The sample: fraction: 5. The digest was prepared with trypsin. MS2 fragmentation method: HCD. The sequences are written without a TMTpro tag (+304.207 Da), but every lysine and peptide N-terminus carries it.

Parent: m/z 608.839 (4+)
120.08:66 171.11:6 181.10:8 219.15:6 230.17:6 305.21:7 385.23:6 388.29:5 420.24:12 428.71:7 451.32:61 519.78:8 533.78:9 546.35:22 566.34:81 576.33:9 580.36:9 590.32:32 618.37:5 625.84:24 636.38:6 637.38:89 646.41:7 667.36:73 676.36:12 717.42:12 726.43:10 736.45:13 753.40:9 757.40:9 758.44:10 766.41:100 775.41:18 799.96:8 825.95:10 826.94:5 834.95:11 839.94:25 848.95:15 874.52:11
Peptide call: DLRS(+79.97)PLIATPTFVADK - fairly confident, 90%
PTMs: phosphorylation on S4 | Explained intensity: 80% | Bond coverage: 11 of 15 | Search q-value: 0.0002 | Precursor neutral mass: 2431.327 Da | Residues whose order the peaks leave open: L2-S4, P5-L6, P10-T11
Matched peaks: b11-18^2 at 766.41 | y3 at 637.38 | y2 at 566.34 | b9-18^2 at 667.36 | immonium F at 120.08 | y1 at 451.32 | b7^2 at 590.32 | b12-18^2 at 839.94 | b8^2 at 625.84 | b11^2 at 775.41 | b12^2 at 848.95 | y4 at 736.45 | b9^2 at 676.36 | b1 at 420.24 | b11-98^2 at 726.43 | b4-98 at 758.44 | b6^2 at 533.78 | b12-98^2 at 799.96 | cleaved tag at 305.21 | b4^2 at 428.71 | internal VA at 171.11